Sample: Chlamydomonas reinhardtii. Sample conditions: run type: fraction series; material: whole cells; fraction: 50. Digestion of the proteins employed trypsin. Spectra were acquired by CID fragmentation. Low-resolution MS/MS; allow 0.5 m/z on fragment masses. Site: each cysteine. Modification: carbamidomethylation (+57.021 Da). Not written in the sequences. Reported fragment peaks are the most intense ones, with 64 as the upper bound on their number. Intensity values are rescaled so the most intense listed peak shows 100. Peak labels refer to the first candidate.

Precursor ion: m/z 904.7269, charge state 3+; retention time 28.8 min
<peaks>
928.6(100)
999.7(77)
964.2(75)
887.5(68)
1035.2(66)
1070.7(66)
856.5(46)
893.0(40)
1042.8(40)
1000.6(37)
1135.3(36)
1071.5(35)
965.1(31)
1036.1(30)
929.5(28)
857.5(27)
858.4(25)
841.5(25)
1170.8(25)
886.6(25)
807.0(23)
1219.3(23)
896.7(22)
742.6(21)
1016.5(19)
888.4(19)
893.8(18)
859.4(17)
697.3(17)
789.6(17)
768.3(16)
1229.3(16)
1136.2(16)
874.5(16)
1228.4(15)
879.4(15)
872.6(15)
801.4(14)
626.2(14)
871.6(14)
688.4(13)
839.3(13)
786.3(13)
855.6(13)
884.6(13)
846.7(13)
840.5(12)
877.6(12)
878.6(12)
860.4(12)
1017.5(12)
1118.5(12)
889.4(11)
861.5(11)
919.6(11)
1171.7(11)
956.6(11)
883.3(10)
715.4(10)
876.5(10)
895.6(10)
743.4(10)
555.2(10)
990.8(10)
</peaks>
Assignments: none made
Interpretation: none found